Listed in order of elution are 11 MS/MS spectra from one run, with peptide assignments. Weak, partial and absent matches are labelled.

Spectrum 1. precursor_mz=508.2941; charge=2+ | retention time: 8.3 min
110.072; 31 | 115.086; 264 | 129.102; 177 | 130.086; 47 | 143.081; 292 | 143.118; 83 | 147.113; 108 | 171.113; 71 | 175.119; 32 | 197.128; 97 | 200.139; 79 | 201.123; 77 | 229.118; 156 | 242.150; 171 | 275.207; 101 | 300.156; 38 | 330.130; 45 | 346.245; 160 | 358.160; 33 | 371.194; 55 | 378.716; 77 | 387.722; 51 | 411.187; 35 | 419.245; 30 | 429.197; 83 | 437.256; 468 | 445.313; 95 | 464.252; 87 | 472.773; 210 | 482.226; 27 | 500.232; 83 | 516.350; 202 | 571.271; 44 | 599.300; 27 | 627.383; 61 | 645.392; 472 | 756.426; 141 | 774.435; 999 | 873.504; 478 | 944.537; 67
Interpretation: AAVEEAVAKK
ID confidence: very strong
PTMs: none | Calculated monoisotopic mass: 1014.5710 Da | Backbone bonds with an ion: 9 of 9 | Protein match: Efflux transporter, RND family, MFP subunit (Amuc_2029, B2UP68) | Species: Akkermansia muciniphila | Order taken from the database: none
Ions assigned: 115.086 a2; 129.102 y1-H2O; 130.086 y1-NH3; 143.081 b2; 143.118 internal AV-CO; 147.113 y1; 171.113 internal AV; 200.139 internal AK; 201.123 internal VE-CO; 229.118 internal VE; 242.150 b3; 275.207 y2; 300.156 internal AVE; 330.130 internal EEA; 346.245 y3; 358.160 internal VEE; 371.194 b4; 378.716 y7-H2O²⁺; 387.722 y7²⁺; 429.197 internal AVEE; 437.256 y8²⁺; 445.313 y4; 472.773 y9²⁺; 482.226 b5-H2O; 500.232 b5; 516.350 y5; 571.271 b6; 627.383 y6-H2O; 645.392 y6; 756.426 y7-H2O; 774.435 y7; 873.504 y8; 944.537 y9

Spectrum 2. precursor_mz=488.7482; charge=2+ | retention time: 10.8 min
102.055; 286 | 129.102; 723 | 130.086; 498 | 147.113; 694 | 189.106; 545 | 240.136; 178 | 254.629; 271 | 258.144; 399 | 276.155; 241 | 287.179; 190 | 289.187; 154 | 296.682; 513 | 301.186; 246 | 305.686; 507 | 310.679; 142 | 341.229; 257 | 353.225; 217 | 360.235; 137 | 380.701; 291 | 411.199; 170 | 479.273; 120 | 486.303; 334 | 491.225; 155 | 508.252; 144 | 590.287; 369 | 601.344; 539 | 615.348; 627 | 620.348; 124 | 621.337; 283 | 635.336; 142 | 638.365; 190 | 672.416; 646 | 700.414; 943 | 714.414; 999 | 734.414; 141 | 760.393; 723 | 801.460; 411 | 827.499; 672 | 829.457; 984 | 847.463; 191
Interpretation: CIGIDDKGR
ID confidence: strong
PTMs: none | Calculated monoisotopic mass: 975.4808 Da | Backbone bonds with an ion: 3 of 8 | Protein match: Polyribonucleotide nucleotidyltransferase (pnp, B2UNA9) | Species: Akkermansia muciniphila | Order taken from the database: C1-I2, G3-I4, K7-R9
Ions assigned: 189.106 a2; 360.235 y3; 380.701 y7²⁺; 590.287 y5; 760.393 y7
Likely interfering peptide: ALRPYVEK, charge 2, m/z 488.28; its peaks: 147.113 y1; 276.155 y2; 341.229 b3; 601.344 b5; 635.336 y5; 700.414 b6; 829.457 b7

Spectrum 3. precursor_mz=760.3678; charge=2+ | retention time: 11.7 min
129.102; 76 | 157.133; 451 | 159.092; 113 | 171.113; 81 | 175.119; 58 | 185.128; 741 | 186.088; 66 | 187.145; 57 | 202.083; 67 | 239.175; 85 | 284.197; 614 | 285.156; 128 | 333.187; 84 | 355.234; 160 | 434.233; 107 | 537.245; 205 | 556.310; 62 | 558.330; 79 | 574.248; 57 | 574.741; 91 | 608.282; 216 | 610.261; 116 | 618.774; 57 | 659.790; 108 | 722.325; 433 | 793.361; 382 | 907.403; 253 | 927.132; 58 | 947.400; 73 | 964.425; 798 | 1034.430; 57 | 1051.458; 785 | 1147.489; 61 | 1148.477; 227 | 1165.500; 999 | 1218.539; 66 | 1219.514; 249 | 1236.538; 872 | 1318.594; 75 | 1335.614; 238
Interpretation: AIVANSGNANACTGTR
ID confidence: very strong
PTMs: none | Calculated monoisotopic mass: 1518.7209 Da | Backbone bonds with an ion: 13 of 15 | Protein match: Arginine biosynthesis bifunctional protein ArgJ (argJ, B2UKZ7) | Species: Akkermansia muciniphila | Order taken from the database: A1-I2, G14-T15
Ions assigned: 157.133 a2; 171.113 internal VA; 175.119 y1; 185.128 b2; 186.088 internal AN; 202.083 internal NS; 284.197 b3; 285.156 internal VAN; 333.187 y3; 355.234 b4; 434.233 y4; 537.245 y5; 556.310 b6; 574.248 y12-H2O²⁺; 574.741 y12-NH3²⁺; 608.282 y6; 610.261 y13-NH3²⁺; 618.774 y13²⁺; 659.790 y14-NH3²⁺; 722.325 y7; 793.361 y8; 907.403 y9; 947.400 y10-NH3; 964.425 y10; 1034.430 y11-NH3; 1051.458 y11; 1147.489 y12-H2O; 1148.477 y12-NH3; 1165.500 y12; 1219.514 y13-NH3; 1236.538 y13; 1335.614 y14

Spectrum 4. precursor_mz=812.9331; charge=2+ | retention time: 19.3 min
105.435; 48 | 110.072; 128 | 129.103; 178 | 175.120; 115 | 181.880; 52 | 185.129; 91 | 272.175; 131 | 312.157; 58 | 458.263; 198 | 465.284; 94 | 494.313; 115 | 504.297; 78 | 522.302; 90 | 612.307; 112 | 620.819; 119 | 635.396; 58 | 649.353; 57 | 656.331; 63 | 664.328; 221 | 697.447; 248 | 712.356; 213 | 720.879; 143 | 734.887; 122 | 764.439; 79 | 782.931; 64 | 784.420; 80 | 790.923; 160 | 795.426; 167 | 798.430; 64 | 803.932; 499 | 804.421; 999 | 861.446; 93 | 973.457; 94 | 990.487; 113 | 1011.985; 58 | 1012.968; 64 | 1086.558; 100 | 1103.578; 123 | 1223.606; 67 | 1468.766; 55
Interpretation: AILSHLEMNSTRPR
ID confidence: very strong
PTMs: none | Calculated monoisotopic mass: 1623.8515 Da | Backbone bonds with an ion: 8 of 13 | Protein match: DNA mismatch repair protein MutS (mutS, B2UMX9) | Species: Akkermansia muciniphila | Order taken from the database: A1-I2, M8-R12
Ions assigned: 110.072 H immonium; 175.120 y1; 185.129 b2; 272.175 y2; 494.313 a5; 504.297 b5-H2O; 522.302 b5; 612.307 y10-NH3²⁺; 620.819 y10²⁺; 635.396 b6; 664.328 y11²⁺; 712.356 y12-NH3²⁺; 720.879 y12²⁺; 764.439 b7; 803.932 parent-H2O²⁺; 804.421 parent-NH3²⁺; 861.446 y7; 973.457 y8-NH3; 990.487 y8; 1086.558 y9-NH3; 1103.578 y9; 1223.606 y10-NH3

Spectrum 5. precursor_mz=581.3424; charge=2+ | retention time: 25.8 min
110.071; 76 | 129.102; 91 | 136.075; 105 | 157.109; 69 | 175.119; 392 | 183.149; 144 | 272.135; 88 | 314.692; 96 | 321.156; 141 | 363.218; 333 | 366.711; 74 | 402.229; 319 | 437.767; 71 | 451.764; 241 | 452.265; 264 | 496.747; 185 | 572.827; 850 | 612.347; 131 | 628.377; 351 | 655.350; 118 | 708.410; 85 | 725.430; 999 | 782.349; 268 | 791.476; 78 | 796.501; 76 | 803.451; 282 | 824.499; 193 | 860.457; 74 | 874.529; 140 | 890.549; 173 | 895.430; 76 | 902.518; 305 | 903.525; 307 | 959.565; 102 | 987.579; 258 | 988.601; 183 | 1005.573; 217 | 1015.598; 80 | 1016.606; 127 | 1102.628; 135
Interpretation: RDVLQIVYR
ID confidence: very strong
PTMs: none | Calculated monoisotopic mass: 1160.6666 Da | Backbone bonds with an ion: 7 of 8 | Protein match: Ribosome hibernation promoting factor (Amuc_0999, B2UQU2) | Species: Akkermansia muciniphila | Order taken from the database: L4-Q5
Ions assigned: 136.075 Y immonium; 157.109 y1-H2O; 175.119 y1; 272.135 b2; 321.156 y2-NH3; 363.218 b6²⁺; 572.827 parent-NH3²⁺; 612.347 b5; 708.410 b6-NH3; 725.430 b6; 791.476 y6; 796.501 a7; 824.499 b7; 890.549 y7; 1005.573 y8
Likely interfering peptide: HERVPLAVIPPATLAR, charge 3, m/z 580.68; its peaks: 628.377 y6; 803.451 b7; 902.518 b8; 1015.598 b9

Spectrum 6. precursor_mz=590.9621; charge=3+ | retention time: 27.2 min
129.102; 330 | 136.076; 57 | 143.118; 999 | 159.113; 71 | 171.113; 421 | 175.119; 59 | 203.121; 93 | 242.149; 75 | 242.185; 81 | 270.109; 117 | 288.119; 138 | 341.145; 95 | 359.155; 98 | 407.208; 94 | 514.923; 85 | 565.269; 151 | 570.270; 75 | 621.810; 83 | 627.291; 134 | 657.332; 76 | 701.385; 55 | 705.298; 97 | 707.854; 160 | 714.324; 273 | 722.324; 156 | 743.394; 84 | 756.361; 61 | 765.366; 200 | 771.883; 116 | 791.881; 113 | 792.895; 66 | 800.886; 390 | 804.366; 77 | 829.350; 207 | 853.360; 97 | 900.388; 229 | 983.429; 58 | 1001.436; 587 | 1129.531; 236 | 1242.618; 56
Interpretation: GLADTALKTADSGYMTR
ID confidence: very strong
PTMs: none | Calculated monoisotopic mass: 1769.8618 Da | Backbone bonds with an ion: 14 of 16 | Protein match: DNA-directed RNA polymerase subunit beta' (rpoC, B2UQY1) | Species: Akkermansia muciniphila | Order taken from the database: G1-L2, M15-T16
Ions assigned: 136.076 Y immonium; 143.118 a2; 171.113 b2; 175.119 y1; 242.149 b3; 242.185 internal LK; 270.109 internal ADT-H2O; 288.119 internal ADT; 359.155 internal ADTA; 407.208 y3; 565.269 y10²⁺; 570.270 y4; 621.810 y11²⁺; 627.291 y5; 657.332 y12²⁺; 707.854 y13²⁺; 714.324 y6; 756.361 y14-H2O²⁺; 765.366 y14²⁺; 791.881 y15-H2O²⁺; 800.886 y15²⁺; 829.350 y7; 900.388 y8; 983.429 y9-H2O; 1001.436 y9; 1129.531 y10; 1242.618 y11

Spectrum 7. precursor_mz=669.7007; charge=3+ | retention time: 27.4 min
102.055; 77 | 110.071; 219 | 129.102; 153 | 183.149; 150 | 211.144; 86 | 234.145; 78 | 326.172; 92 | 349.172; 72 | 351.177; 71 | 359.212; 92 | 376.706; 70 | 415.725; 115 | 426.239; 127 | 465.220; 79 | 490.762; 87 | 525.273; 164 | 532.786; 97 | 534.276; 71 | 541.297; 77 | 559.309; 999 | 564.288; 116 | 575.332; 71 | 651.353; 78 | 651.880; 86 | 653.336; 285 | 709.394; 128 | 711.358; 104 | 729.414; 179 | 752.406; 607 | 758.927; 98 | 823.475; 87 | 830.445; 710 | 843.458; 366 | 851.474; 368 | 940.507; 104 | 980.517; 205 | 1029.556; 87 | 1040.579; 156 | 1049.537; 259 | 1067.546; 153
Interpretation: VNHNVFKQPIPLMENVK
ID confidence: strong
PTMs: none | Calculated monoisotopic mass: 2006.0772 Da | Backbone bonds with an ion: 7 of 16 | Protein match: Aminoglycoside phosphotransferase domain-containing protein (Amuc_0030, B2UL88) | Species: Akkermansia muciniphila | Order taken from the database: V1-H3, K7-Q8, P11-K17
Ions assigned: 102.055 E immonium; 110.071 H immonium; 129.102 y1-H2O; 351.177 b3; 415.725 y7²⁺; 465.220 b4; 532.786 b9²⁺; 564.288 b5; 711.358 b6; 830.445 y7; 1040.579 y9
Likely interfering peptide: AGVRPGDVVESVNGIPLDSK, charge 3, m/z 670.36; its peaks: 234.145 y2; 349.172 y3; 559.309 y5; 653.336 b7; 729.414 y7; 752.406 b8; 843.458 y8; 851.474 b9; 980.517 b10; 1029.556 y10; 1067.546 b11

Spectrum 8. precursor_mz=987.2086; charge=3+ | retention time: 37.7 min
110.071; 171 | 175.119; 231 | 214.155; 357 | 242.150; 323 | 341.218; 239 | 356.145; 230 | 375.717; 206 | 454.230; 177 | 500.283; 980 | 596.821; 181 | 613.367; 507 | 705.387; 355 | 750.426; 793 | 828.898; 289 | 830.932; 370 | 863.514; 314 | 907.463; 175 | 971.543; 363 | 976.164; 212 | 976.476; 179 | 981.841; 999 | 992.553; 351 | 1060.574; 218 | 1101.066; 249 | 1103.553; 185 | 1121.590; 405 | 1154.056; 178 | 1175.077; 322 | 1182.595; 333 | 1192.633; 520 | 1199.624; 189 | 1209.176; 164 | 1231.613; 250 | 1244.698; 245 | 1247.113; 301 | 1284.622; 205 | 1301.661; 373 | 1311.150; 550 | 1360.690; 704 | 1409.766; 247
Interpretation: EAASIAALIKNPNGLSPLNNPASNLKWR
ID confidence: strong
PTMs: none | Calculated monoisotopic mass: 2958.6039 Da | Backbone bonds with an ion: 7 of 27 | Protein match: Glycosyl transferase family 51 (Amuc_2122, B2UPQ3) | Species: Akkermansia muciniphila | Order taken from the database: E1-I5, A7-I9, K10-S16, P17-L18, P21-W27
Ions assigned: 175.119 y1; 454.230 b5-H2O; 705.387 y12²⁺; 971.543 y8; 1060.574 y19²⁺; 1182.595 y10-NH3; 1199.624 y10; 1209.176 y22²⁺; 1244.698 y23²⁺; 1409.766 y12
Likely interfering peptide: QLVQEYGREPTPEEIAEEIHLPVER, charge 3, m/z 987.84; its peaks: 242.150 b2; 341.218 b3; 500.283 y4; 613.367 y5; 750.426 y6; 863.514 y7; 992.553 y8; 1103.553 b9; 1121.590 y9; 1192.633 y10

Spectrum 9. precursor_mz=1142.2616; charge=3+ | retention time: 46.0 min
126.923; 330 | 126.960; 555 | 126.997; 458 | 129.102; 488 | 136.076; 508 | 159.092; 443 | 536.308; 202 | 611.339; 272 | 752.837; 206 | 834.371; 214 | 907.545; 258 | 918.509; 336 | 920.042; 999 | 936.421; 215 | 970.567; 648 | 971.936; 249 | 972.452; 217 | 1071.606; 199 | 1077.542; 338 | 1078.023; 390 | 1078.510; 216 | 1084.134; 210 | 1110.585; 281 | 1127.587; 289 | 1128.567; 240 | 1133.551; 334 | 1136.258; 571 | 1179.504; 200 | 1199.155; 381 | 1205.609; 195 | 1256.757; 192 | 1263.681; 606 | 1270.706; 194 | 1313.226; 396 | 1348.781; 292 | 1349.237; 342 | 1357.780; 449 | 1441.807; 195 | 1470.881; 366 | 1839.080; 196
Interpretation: GVRLDGLPVYVTPGSCGLGTLSMFLNTCKAAGVK
ID confidence: weak
Ions assigned: 129.102 a2; 136.076 Y immonium; 907.545 b9; 1078.023 y22²⁺; 1128.567 y23²⁺; 1136.258 parent-H2O³⁺; 1270.706 b12

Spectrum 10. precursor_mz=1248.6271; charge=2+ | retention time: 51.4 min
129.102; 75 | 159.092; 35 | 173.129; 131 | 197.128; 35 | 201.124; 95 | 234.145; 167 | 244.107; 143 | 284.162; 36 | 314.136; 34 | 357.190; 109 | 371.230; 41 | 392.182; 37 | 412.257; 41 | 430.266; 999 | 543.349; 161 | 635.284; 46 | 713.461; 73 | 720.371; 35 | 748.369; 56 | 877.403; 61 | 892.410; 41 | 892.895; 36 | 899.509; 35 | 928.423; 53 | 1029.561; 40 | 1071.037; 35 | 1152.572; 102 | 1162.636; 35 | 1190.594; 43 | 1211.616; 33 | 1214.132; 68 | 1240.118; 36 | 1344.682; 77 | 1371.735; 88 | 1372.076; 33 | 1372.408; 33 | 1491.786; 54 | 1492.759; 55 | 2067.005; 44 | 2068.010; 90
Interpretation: GWIYDIEKFGMEQADAVIPVSK
ID confidence: very strong
PTMs: none | Calculated monoisotopic mass: 2495.2406 Da | Backbone bonds with an ion: 11 of 21 | Protein match: starch synthase (Amuc_1869, B2UN72) | Species: Akkermansia muciniphila | Order taken from the database: G1-W2, Y4-D5, K8-F9, G10-Q13, A14-D15, A16-V17, P19-V20, S21-K22
Ions assigned: 129.102 y1-H2O; 159.092 W immonium; 197.128 internal PV; 234.145 y2; 244.107 b2; 284.162 internal PVS; 357.190 b3; 371.230 internal IEK; 392.182 internal IYD; 412.257 y4-H2O; 430.266 y4; 543.349 y5; 635.284 b5; 713.461 y7; 720.371 a6; 748.369 b6; 877.403 b7; 892.410 b15²⁺; 899.509 y9; 1152.572 b9; 1211.616 y21-NH3²⁺; 1240.118 parent-NH3²⁺; 1344.682 y13; 2067.005 b18; 2068.010 b18 isotope

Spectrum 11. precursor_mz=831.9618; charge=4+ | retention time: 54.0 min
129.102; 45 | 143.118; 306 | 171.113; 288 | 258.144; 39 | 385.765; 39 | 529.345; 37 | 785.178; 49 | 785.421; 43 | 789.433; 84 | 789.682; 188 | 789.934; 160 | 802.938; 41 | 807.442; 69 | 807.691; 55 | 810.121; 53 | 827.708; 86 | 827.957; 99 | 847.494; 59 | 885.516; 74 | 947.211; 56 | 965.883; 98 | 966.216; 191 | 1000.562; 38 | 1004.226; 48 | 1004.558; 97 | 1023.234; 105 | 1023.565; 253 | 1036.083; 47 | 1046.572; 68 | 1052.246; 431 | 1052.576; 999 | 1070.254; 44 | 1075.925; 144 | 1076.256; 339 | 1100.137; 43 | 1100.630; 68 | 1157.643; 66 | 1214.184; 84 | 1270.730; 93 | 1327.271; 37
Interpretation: VASGDGGQIIIDKAEEVLRTEFPELKIQLR
ID confidence: strong
PTMs: none | Calculated monoisotopic mass: 3323.8089 Da | Backbone bonds with an ion: 14 of 29 | Protein match: ROK family protein (Amuc_0590, B2UPF0) | Species: Akkermansia muciniphila | Order taken from the database: G6-Q8, E15-E24, L25-K26, I27-R30
Ions assigned: 143.118 a2; 171.113 b2; 258.144 b3; 385.765 y6²⁺; 529.345 y4; 789.433 y28⁴⁺; 789.682 y28⁴⁺ isotope; 789.934 y28⁴⁺ 2nd isotope; 827.708 parent-NH3⁴⁺; 827.957 parent-NH3⁴⁺ isotope; 847.494 y21³⁺; 965.883 y25³⁺; 966.216 y25³⁺ isotope; 1000.562 y16²⁺; 1004.226 y26³⁺; 1004.558 y26³⁺ isotope; 1023.234 y27³⁺; 1023.565 y27³⁺ isotope; 1036.083 y17²⁺; 1052.246 y28³⁺; 1052.576 y28³⁺ isotope; 1075.925 y29³⁺; 1076.256 y29³⁺ isotope; 1100.137 y18²⁺; 1100.630 y18²⁺ isotope; 1157.643 y19²⁺; 1214.184 y20²⁺; 1270.730 y21²⁺; 1327.271 y22²⁺

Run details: Source species: Akkermansia muciniphila ATCC BAA-835. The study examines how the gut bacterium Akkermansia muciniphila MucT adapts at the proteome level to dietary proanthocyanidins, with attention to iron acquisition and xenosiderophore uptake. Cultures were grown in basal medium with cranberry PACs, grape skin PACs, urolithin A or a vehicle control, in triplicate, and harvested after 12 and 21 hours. The sample: strain: MucT (ATCC BAA-835); material: cells; medium: basal medium; treatment: vehicle control; time: 12 h. Digestion was done with trypsin. Spectra were acquired by HCD fragmentation; the instrument was Orbitrap Exploris 480.